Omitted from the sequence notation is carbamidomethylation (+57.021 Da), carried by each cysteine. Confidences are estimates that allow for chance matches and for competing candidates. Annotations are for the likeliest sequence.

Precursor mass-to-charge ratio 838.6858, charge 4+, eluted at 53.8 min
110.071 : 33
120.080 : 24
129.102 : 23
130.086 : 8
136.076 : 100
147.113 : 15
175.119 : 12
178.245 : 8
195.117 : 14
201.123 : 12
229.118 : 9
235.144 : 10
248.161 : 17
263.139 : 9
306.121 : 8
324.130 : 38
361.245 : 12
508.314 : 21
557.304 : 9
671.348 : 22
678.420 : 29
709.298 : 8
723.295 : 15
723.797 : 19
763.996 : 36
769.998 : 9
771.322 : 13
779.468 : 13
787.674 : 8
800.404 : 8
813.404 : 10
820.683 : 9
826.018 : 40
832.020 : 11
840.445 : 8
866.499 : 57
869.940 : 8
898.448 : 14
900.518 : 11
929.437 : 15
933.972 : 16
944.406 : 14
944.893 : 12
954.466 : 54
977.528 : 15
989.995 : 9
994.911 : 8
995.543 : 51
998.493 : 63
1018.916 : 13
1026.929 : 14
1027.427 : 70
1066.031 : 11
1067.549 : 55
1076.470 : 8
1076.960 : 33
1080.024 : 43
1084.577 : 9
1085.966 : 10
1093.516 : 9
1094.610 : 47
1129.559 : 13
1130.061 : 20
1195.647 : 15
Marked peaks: 147.113 = y1 +K; 248.161 = y2 +T; 361.245 = y3 +L; 508.314 = y4 +F; 678.420 = y6 +GL; 779.468 = y7 +T; 866.499 = y8 +S; 995.543 = y9 +E; 1094.610 = y10 +V; 201.123 = b2 +VT; 557.304 = b5 +AER; 671.348 = b6 +N; 954.466 = b9 +PAD; 1067.549 = b10 +L; 1195.647 = b11 +K; 813.404 = b14 2+ +WDE; 869.940 = b15 2+ +I; 898.448 = b16 2+ +G; 933.972 = b17 2+ +A; 998.493 = b18 2+ +E; 1080.024 = b19 2+ +Y; 1129.559 = b20 2+ +V; 129.102 = y1-H2O; 130.086 = y1-NH3; 977.528 = y9-H2O; 229.118 = int DL; 235.144 = int YV-CO; 263.139 = int YV; 120.080 = Imm-F; 136.076 = Imm-Y; 1130.061 = b20 2+ isotope
Peptide candidates:
1. VTAERNPADLKWDEIGAEYVVESTGLFLTK	near certain
Precursor mass error: +3.2 ppm
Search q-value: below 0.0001
Residues whose order the peaks leave open: V1-T2, A3-R5, P7-D9, W12-E14, G25-L26

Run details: Sample species: Prevotella intermedia ATCC 25611 = DSM 20706. The study characterises C-terminal glycosylation and signal cleavage of type IX secretion system cargo proteins in Prevotella intermedia, which carry short or long C-terminal signal domains. Membrane and outer membrane vesicle fractions were partially deglycosylated, separated by SDS-PAGE into gel segments and analysed by LC-MS/MS; culture fluid proteins below 10 kDa were analysed to locate cleavage sites. Sample conditions: strain: ATCC 25611; medium: brain-heart infusion and tryptic soy broth with hemin, vitamin K and cysteine; time: 24 h growth. Digestion was done with trypsin. Instrument of acquisition: Orbitrap Fusion Lumos.